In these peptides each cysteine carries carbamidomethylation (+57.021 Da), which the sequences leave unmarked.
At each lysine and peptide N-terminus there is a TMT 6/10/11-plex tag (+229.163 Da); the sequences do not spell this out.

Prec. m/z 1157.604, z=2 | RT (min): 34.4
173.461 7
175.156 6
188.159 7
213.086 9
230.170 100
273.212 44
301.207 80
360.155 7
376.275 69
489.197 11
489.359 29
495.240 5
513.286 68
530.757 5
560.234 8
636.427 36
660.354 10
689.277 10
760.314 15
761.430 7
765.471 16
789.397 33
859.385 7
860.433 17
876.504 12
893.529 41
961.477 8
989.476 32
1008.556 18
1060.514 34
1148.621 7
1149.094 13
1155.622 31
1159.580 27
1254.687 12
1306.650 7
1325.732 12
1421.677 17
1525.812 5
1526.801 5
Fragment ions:
  376.275 y1 +K
  489.359 y2 +I
  636.427 y3 +F
  765.471 y4 +E
  893.529 y5 +Q
  1008.556 y6 +D
  1155.622 y7 +F
  1254.687 y8 +V
  1325.732 y9 +A
  1525.812 y11 +AE
  301.207 b1 +A
  513.286 b3 +PD
  660.354 b4 +F
  789.397 b5 +E
  860.433 b6 +A
  989.476 b7 +E
  1060.514 b8 +A
  1159.580 b9 +V
  1306.650 b10 +F
  1421.677 b11 +D
  876.504 y5-NH3
  273.212 a1
  961.477 a7
  1149.094 p-NH3^2
  213.086 int. PD
  360.155 int. PDF
  489.197 int. PDFE
  560.234 int. PDFEA
  689.277 int. PDFEAE
  230.170 whole tag
Leading candidate: APDFEAEAVFDQEFIK (prob. 99%)
Molecular formula: C102[13C]8H162N20[15N]2O32; Calculated mass: 2313.1935 Da; Bond coverage: 14 of 15; Observed mass: 2313.193 Da; Stretches of unproven order: P2-D3

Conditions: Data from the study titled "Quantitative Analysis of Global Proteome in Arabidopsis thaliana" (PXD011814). The biological source of the sample is Arabidopsis thaliana. The sample: material: seedling. Protein digestion was performed with trypsin. How were the spectra acquired? On Q Exactive, using HCD.